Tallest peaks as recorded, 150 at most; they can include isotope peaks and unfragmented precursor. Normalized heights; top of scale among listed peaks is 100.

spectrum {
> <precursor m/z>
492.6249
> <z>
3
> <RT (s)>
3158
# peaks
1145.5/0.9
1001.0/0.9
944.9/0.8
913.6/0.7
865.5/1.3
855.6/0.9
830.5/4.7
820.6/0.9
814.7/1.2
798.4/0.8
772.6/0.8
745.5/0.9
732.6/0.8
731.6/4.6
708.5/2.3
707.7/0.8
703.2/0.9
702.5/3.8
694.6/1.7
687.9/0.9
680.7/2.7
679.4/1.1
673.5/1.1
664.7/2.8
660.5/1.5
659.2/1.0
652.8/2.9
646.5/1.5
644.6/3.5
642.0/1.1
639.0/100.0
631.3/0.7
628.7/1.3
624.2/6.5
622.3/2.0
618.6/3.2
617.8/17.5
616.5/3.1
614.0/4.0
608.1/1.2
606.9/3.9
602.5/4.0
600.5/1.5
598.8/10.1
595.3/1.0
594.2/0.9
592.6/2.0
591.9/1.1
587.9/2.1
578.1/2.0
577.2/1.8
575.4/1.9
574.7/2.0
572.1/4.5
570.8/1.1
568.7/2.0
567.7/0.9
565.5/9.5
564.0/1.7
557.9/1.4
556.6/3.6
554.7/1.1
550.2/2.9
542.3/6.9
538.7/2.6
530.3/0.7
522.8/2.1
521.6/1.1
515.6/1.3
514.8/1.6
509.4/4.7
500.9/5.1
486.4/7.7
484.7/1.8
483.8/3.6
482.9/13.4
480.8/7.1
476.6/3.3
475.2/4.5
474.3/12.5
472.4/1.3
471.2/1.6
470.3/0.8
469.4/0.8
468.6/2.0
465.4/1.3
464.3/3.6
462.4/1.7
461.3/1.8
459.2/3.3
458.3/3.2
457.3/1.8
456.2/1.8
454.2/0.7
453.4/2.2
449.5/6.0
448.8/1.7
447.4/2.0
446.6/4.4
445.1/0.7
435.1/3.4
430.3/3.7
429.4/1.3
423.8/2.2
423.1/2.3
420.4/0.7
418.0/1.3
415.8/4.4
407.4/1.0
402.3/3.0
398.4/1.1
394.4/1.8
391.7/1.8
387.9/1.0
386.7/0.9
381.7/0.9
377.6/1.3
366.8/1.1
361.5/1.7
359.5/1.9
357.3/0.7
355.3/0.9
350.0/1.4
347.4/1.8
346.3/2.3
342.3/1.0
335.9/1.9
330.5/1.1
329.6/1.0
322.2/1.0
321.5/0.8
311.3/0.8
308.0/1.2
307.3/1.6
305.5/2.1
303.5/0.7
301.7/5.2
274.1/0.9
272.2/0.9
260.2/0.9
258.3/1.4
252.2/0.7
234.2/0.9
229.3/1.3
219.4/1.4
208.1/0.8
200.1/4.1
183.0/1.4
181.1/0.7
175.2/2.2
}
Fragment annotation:
175.2,y1 +R
402.3,y3 +VK
602.5,y5 +SL
731.6,y6 +E
830.5,y7 +V
415.8,y7++
500.9,y9++ +GI
565.5,y10++ +E
639.0,y11++ +F
200.1,b2 +AK
458.3,b4-H2O
732.6,y6 13C
Peptide call: AKFEGIVESLVKR
Assignment confidence: 0.99
Modifications: none
Chemical formula: C67H114N18O19
Theoretical neutral mass: 1474.8508 Da
Precursor error: +1.4 ppm
Matched intensity: 32%
Bonds covered: 8 of 12
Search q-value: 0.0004
Order not shown by the fragments: A1-K2, G5-I6, S9-L10, V11-K12

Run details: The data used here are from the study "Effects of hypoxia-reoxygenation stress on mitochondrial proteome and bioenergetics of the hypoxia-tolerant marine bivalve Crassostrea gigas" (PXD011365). The sample analysed here came from Magallana gigas. The protease used was trypsin. Spectra were acquired by CID fragmentation. Expect fragment mass errors of up to 0.5 m/z.